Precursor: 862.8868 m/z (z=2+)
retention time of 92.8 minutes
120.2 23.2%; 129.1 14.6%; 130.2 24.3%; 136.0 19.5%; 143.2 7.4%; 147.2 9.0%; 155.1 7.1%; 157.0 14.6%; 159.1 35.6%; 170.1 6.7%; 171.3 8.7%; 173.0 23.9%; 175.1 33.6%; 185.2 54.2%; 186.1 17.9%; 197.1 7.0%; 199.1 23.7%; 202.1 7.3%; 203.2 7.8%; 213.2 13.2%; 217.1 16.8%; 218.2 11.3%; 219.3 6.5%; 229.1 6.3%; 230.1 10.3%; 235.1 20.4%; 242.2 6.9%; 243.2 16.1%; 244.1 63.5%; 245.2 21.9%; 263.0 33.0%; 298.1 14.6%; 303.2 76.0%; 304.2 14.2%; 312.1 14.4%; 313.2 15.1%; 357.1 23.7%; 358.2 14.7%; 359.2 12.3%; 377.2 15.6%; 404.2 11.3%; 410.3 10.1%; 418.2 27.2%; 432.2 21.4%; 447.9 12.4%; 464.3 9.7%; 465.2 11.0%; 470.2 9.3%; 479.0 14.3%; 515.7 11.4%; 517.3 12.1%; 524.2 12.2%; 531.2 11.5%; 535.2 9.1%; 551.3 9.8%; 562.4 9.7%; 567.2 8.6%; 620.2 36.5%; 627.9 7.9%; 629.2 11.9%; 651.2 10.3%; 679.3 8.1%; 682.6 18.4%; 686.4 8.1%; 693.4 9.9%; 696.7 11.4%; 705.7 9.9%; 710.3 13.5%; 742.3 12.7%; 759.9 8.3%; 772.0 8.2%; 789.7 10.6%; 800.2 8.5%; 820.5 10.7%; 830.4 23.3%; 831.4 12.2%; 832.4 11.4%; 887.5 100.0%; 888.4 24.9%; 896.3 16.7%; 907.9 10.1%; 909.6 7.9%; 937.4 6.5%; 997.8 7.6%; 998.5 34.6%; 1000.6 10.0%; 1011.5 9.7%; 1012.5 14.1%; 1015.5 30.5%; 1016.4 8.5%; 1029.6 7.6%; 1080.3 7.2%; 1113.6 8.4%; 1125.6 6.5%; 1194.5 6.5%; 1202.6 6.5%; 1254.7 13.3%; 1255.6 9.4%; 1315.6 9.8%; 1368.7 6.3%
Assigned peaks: y1 +R (175.1), y2 +Q (303.2), y3 +D (418.2), y5 +SD (620.2), y7 +PL (830.4), y8 +G (887.5), y9 +Q (1015.5), y11 +NW (1315.6), b2 +FD (263.0), b3 +F (410.3), b4 +N (524.2), b5 +W (710.3), y1-H2O (157.0), y9-NH3 (998.5), b5-NH3 (693.4), a2 (235.1), immonium W (159.1), y7 iso1 (831.4), y8 iso1 (888.4), y9 iso1 (1016.4)
Candidate peptides: {"FDFNWQGPLSDDQR": "high"}
Modifications: none | Chemical formula: C77H105N21O25 | Monoisotopic mass: 1723.7590 Da | Matched intensity: 35% | Backbone bonds with an ion: 10 of 13 | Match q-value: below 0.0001 | Neutral mass: 1723.759 Da | Order not fixed by the main ion series: F1-D2, P8-L9, S10-D11

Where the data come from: This sample is of Mycolicibacterium smegmatis origin. Protease: trypsin. Mass spectrometer: Orbitrap Fusion. MS2 resolution: low (0.5 m/z tolerance).